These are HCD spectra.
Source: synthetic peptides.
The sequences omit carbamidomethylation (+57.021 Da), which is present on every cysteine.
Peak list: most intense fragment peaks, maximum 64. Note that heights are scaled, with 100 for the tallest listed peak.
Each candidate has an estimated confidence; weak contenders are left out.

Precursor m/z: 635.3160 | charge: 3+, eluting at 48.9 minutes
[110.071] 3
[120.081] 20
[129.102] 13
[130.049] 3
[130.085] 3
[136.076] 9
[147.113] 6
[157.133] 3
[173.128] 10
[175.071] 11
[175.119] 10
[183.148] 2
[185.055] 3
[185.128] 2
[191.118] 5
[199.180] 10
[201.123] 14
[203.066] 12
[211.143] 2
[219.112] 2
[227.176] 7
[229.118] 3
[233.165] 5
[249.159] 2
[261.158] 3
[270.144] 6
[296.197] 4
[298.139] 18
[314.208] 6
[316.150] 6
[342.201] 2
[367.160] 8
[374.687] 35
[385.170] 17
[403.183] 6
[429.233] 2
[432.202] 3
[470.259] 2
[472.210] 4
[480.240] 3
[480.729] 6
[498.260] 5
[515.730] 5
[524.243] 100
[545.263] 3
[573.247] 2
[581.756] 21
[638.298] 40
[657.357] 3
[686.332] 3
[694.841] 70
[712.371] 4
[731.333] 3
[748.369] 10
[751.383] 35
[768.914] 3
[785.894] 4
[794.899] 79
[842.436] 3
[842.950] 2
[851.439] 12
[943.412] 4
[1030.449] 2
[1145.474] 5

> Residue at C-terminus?
It is arginine (R).

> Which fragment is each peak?
y1 = 175.119 | y5 = 748.369 | y5++ = 374.687 | y6++ = 432.202 | y7++ = 480.729 | y8++ = 524.243 | y9++ = 581.756 | y10++ = 638.298 | y11++ = 694.841 | y12++ = 751.383 | y13++ = 794.899 | y14++ = 851.439 | b2 = 203.066 | b3 = 316.150 | b4 = 403.183 | y4-NH3 = 545.263 | y5-NH3 = 731.333 | y7-NH3 = 943.412 | y7-NH3++ = 472.210 | y8-NH3 = 1030.449 | y8-NH3++ = 515.730 | y9-NH3 = 1145.474 | y9-NH3++ = 573.247 | y11-NH3++ = 686.332 | y13-H2O++ = 785.894 | y14-H2O++ = 842.436 | b2-H2O = 185.055 | b3-H2O = 298.139 | b4-H2O = 385.170 | b5-H2O = 498.260 | a2 = 175.071 | SL-CO internal = 173.128 | LL-CO internal = 199.180 | SL internal = 201.123 | LL internal = 227.176 | LD internal = 229.118 | LSL-H2O internal = 296.197 | LSL internal = 314.208 | LLD internal = 342.201 | LLDS internal = 429.233

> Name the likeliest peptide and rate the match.
DSLSLLLDSPDWACRR (0.99)

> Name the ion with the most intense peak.
m/z 524.243: y8++, the last 8 residues (SPDWACRR), charge 2+.

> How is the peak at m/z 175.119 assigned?
Identity of m/z 175.119: y1 - the last residue (R), charge 1+.

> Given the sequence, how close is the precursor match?
Computed m/z 635.3159, giving +0.2 ppm error.

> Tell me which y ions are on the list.
y1, y5, y6, y7, y8, y9, y10, y11, y12, y13 and y14.